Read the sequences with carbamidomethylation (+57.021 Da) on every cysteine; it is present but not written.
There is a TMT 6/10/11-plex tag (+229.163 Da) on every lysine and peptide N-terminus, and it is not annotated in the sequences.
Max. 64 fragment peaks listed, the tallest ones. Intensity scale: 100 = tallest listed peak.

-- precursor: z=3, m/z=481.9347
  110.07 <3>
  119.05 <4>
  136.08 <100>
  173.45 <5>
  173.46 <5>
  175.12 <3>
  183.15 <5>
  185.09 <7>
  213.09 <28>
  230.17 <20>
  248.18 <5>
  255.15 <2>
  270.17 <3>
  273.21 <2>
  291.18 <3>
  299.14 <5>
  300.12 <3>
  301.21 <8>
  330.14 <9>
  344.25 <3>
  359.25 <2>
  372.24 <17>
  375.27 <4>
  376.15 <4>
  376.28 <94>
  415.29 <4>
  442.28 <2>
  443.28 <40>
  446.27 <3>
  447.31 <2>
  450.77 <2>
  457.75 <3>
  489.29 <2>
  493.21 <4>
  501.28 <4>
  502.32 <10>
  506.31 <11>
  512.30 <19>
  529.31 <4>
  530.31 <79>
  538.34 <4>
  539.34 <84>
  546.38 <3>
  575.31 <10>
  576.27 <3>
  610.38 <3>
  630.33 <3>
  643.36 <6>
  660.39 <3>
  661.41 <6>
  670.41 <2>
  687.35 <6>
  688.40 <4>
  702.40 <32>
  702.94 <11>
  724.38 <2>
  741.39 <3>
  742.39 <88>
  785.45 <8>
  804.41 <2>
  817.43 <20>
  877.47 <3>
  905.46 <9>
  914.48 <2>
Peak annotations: y1 376.28 | y2 539.34 | y2^2 270.17 | y3 702.40 | y4 817.43 | y5 914.48 | y5^2 457.75 | b1 301.21 | b2 372.24 | b3 443.28 | b4 530.31 | b6 742.39 | b7 905.46 | y1-17 359.25 | b4-18 512.30 | b6-18 724.38 | a1 273.21 | a2 344.25 | a3 415.29 | a4 502.32 | a7 877.47 | int(SP) 185.09 | int(PD) 213.09 | int(SPD) 300.12 | int(PDY) 376.15 | Imm-Y 136.08 | intact tag 230.17
Best candidate: AAASPDYYK
Assignment confidence: very high
Also possible: none
Modifications: only the fixed ones; Chemical formula: C61[13C]8H104N12[15N]2O19; Calculated monoisotopic mass: 1442.7811 Da; Error: +0.8 ppm; Backbone bonds with an ion: 8 of 8; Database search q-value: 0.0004; From protein: Pyruvate dehydrogenase E1 component subunit alpha, testis-specific form, mitochondrial (PDHA2, P29803); Position in protein: 234-242; Residues whose order the peaks leave open: none

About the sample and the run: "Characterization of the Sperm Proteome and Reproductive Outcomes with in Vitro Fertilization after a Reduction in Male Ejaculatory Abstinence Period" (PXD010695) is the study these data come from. The origin of the sample is Homo sapiens. Conditions of this sample: material: sperm from semen; clinical group: normal. The protease here was trypsin. Instrument: Orbitrap Fusion (fragmentation by HCD).